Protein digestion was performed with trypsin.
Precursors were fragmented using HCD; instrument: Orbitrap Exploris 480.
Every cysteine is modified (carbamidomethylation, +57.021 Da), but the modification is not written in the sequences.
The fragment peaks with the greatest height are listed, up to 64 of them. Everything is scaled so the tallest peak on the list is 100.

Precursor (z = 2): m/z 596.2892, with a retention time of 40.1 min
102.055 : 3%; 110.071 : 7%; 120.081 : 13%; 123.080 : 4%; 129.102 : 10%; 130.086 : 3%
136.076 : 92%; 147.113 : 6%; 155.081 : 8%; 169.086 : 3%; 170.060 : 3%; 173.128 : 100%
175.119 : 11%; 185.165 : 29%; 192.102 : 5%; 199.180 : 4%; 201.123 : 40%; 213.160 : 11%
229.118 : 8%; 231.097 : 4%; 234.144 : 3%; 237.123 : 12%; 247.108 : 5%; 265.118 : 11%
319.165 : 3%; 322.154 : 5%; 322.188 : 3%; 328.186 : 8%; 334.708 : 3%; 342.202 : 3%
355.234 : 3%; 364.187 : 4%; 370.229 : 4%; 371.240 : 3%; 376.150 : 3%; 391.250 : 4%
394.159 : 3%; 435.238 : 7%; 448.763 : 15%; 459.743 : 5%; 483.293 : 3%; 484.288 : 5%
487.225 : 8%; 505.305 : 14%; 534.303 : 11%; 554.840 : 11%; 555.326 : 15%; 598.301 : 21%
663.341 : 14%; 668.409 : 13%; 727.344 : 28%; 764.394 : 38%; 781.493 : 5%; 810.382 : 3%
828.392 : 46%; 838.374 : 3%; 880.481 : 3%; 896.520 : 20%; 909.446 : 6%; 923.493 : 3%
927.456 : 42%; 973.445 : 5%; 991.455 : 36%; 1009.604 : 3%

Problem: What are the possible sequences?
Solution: TVYTEYLM[+15.9949]R [near certain]

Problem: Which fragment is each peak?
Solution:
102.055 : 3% immonium E; 110.071 : 7% ?; 120.081 : 13% ?; 123.080 : 4% ?; 129.102 : 10% ?; 130.086 : 3% ?
136.076 : 92% immonium Y; 147.113 : 6% ?; 155.081 : 8% ?; 169.086 : 3% ?; 170.060 : 3% ?; 173.128 : 100% a2
175.119 : 11% y1; 185.165 : 29% ?; 192.102 : 5% ?; 199.180 : 4% ?; 201.123 : 40% b2; 213.160 : 11% ?
229.118 : 8% ?; 231.097 : 4% int TE; 234.144 : 3% ?; 237.123 : 12% int YT-CO; 247.108 : 5% int YT-H2O; 265.118 : 11% int YT
319.165 : 3% ?; 322.154 : 5% y2; 322.188 : 3% ?; 328.186 : 8% ?; 334.708 : 3% ?; 342.202 : 3% ?
355.234 : 3% ?; 364.187 : 4% b3; 370.229 : 4% ?; 371.240 : 3% y3-CH4SO; 376.150 : 3% int YTE-H2O; 391.250 : 4% ?
394.159 : 3% int YTE; 435.238 : 7% y3; 448.763 : 15% ?; 459.743 : 5% ?; 483.293 : 3% ?; 484.288 : 5% ?
487.225 : 8% y7-H2O^2; 505.305 : 14% ?; 534.303 : 11% y4-CH4SO; 554.840 : 11% ?; 555.326 : 15% ?; 598.301 : 21% y4
663.341 : 14% y5-CH4SO; 668.409 : 13% ?; 727.344 : 28% y5; 764.394 : 38% y6-CH4SO; 781.493 : 5% ?; 810.382 : 3% y6-H2O
828.392 : 46% y6; 838.374 : 3% ?; 880.481 : 3% ?; 896.520 : 20% ?; 909.446 : 6% ?; 923.493 : 3% ?
927.456 : 42% y7-CH4SO; 973.445 : 5% y7-H2O; 991.455 : 36% y7; 1009.604 : 3% ?

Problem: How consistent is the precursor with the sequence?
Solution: Using the theoretical m/z of 596.2894, one obtains an error of -0.3 ppm.

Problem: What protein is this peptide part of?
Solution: Demethylmenaquinone methyltransferase (menG, A0ABZ1U0U6, Kitasatospora purpeofusca), residues 160 to 168.

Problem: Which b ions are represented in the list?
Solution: b2 and b3.